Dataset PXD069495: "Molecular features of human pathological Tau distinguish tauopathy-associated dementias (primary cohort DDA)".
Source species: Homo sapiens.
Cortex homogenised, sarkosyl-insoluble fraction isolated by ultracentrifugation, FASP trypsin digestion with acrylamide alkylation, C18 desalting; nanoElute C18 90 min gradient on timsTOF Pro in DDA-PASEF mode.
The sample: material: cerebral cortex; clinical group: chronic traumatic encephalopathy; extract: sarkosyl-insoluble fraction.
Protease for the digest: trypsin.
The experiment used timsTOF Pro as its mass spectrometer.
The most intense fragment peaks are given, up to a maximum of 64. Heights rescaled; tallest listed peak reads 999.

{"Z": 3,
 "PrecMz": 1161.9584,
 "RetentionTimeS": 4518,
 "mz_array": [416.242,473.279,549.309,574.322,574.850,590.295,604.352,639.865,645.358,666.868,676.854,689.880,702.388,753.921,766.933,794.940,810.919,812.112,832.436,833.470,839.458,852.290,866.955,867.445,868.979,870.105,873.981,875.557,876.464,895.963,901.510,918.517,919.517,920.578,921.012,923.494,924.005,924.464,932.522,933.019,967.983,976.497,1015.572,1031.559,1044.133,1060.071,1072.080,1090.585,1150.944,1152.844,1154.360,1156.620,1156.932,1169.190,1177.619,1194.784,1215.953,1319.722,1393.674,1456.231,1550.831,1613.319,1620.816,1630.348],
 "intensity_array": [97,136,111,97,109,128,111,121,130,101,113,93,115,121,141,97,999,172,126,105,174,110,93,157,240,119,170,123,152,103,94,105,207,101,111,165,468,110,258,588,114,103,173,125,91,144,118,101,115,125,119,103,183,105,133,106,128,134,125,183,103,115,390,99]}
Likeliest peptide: KPPPGSLAVTTVGATTAGSGLPTGSTSNIFAATGATPK (confidence 85%); PKPPGSLAVTTVGATTAGSGLPTGSTSNIFAATGATPK (confidence 5%)
Two adjacent residues could be the other way round.
Mods: none | Error: +7.9 ppm | Share of listed intensity explained: 39% | Backbone bonds with an ion: 12 of 37 | From protein: Neurobeachin (NBEA, Q8NFP9) | Neutral mass: 3482.853 Da | Residues whose order the peaks leave open: K1-A17, G18-S19, P22-T23, S25-T26, N28-A31, A35-K38
Fragment matches under the best match: y4 (416.242); y5 (473.279); y6 (574.322); y7 (645.358); y11 (1090.585); y12 (1177.619); y17 (1620.816); y17++ (810.919); y18++ (867.445); y19++ (895.963); y21++ (967.983); b21++ (932.522); b23++ (1031.559); b24++ (1060.071); b17-NH3++ (766.933); b18-H2O++ (794.940); b20-H2O++ (866.955); b21-H2O++ (923.494); b21-NH3++ (924.005)